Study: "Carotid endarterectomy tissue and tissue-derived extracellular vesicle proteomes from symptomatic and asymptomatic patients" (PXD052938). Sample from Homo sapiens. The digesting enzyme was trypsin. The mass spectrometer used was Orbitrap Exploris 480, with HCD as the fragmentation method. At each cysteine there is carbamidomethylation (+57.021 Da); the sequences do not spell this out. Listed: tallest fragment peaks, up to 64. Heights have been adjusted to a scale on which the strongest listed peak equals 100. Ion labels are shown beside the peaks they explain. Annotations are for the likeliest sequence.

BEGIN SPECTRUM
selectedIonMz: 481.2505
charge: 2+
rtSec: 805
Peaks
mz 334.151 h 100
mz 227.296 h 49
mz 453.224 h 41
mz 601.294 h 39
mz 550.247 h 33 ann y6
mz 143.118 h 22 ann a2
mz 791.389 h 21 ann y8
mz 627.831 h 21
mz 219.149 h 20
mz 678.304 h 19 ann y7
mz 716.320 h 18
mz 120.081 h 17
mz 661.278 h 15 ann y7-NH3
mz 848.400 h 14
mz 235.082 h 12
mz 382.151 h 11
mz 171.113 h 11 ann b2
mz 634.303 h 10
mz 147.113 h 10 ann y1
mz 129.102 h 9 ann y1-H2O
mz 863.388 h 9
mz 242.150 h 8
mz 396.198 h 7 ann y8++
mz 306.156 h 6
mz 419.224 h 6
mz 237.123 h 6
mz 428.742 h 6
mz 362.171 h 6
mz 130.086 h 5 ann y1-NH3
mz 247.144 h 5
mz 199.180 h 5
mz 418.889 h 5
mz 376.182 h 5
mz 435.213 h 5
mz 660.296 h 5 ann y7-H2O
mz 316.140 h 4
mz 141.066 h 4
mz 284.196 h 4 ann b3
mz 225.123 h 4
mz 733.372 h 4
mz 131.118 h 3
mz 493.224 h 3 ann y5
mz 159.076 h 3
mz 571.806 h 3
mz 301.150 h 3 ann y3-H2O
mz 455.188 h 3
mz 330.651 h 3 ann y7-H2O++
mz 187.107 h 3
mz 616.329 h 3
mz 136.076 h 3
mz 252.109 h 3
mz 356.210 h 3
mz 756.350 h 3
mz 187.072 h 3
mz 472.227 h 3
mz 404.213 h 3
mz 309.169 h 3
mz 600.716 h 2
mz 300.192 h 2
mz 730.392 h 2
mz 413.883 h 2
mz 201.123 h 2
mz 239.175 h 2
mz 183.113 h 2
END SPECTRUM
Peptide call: GLLQGSSGDK
Confidence: confident
Modified residues: none; Chemical formula: C39H68N12O16; Monoisotopic mass: 960.4876 Da; Cleavages seen: 5 of 9; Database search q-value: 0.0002; Peptide ends: one end was not made by the enzyme; Residues the ladder does not order: G1-L2, S6-D9